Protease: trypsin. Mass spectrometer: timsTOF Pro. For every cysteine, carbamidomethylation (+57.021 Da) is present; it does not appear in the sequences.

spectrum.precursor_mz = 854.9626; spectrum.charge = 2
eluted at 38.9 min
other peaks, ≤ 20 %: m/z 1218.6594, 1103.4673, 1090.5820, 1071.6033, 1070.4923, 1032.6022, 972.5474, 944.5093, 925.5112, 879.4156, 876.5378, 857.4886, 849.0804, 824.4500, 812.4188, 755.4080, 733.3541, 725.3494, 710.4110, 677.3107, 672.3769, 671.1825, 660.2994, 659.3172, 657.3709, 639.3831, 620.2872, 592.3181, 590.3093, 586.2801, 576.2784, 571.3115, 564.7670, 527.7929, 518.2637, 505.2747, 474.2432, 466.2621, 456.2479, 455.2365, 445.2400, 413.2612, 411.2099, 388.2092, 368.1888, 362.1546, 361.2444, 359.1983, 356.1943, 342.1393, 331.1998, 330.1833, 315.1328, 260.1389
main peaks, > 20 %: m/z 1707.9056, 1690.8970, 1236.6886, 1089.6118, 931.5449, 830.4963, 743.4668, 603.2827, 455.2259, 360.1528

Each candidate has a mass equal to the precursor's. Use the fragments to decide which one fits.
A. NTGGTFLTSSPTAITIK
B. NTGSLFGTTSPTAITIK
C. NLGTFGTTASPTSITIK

B - NTGSLFGTTSPTAITIK. Counting the matched b and y ions gives 4 for A, 9 for B and 1 for C.

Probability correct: 0.99
Peak identities: 1089.61 is y11 | 603.28 is b6-NH3 | 931.54 is y9 | 455.23 is b5-H2O | 1236.69 is y12 | 830.50 is y8 | 743.47 is y7 | 360.15 is b4 | 660.30 is b7-NH3 | 1032.60 is y10 | 361.24 is y3 | 879.42 is b9 | 1218.66 is y12-H2O | 659.32 is b7-H2O | 1071.60 is y11-H2O | 342.14 is b4-H2O